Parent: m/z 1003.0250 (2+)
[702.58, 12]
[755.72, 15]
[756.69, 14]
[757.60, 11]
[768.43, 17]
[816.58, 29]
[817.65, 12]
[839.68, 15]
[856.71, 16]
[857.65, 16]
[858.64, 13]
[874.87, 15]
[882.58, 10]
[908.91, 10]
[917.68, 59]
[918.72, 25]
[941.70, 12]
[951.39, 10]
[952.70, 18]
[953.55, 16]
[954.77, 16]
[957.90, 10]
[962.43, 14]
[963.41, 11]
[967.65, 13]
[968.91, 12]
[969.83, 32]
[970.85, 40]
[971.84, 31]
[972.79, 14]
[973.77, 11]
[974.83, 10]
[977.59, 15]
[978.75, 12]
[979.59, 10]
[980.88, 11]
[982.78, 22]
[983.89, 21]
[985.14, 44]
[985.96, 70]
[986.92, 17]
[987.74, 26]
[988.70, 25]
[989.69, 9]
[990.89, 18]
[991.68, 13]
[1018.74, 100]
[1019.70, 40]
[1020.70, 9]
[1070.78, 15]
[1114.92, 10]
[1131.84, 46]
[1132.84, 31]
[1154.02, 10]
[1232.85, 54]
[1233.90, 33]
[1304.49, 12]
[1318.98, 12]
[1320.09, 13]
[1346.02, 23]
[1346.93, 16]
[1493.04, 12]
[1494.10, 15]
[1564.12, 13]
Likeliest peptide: LNTLAM(ox)LTLTTNNDAVQR
Conf.: almost certain
Mass error: +2.2 ppm
Intensity explained: 44%
Bond coverage: 9 of 17
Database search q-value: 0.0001
Precursor neutral mass: 2004.035 Da
Residues whose order the peaks leave open: L1-L4, N13-R18
Assignments:
702.58,y6
816.58,y7
817.65,y7 iso1
856.71,b8-H2O
917.68,y8
918.72,y8 iso1
969.83,b9-H2O
987.74,b9
1018.74,y9
1019.70,y9 iso1
1070.78,b10-H2O
1131.84,y10
1132.84,y10 iso1
1232.85,y11
1233.90,y11 iso1
1346.02,y12
1346.93,y12 iso1
1493.04,y13
1564.12,y14

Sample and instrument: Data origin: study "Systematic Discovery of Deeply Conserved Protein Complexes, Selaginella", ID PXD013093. Taxonomy: Selaginella moellendorffii. Conditions of this sample: run type: fraction series; material: green tissue; extract: native protein extract, size exclusion chromatography; fraction: SEC fraction 20. Protein cleavage by trypsin. The mass spectrometer used for acquisition was Orbitrap Fusion Lumos. Fragment masses are of low resolution, good to about 0.5 m/z.